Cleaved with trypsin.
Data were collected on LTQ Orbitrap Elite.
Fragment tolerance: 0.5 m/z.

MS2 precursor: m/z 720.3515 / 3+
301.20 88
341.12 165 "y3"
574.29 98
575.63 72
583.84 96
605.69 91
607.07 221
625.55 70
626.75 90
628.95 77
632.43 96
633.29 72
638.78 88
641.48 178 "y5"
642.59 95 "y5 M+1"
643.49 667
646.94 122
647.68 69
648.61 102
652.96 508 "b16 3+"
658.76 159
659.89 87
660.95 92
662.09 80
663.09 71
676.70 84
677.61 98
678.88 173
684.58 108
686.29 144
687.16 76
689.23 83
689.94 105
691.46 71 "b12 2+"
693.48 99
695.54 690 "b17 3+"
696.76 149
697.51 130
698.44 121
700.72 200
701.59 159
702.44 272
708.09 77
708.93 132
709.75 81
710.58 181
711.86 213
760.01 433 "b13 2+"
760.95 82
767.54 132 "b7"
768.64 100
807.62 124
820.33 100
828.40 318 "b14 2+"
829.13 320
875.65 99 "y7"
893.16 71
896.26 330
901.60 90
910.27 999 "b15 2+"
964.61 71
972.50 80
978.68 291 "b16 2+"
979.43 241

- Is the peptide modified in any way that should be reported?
  No.

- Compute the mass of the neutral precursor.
  Neutral mass: 2158.033 Da; formula: (m/z − 1.00728) × 3.

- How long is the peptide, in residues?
  It has 18 residues.

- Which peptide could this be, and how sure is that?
  VVGPREEHSRHPHHYHQG
P(correct): 99%

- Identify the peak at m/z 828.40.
  The peak at m/z 828.40 belongs to b14 2+, i.e. the first 14 residues (VVGPREEHSRHPHH), charge 2+.

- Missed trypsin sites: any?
  The number of missed sites is 2: after R5 and R10.

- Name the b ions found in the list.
  b7, b12, b13, b14, b15, b16 and b17.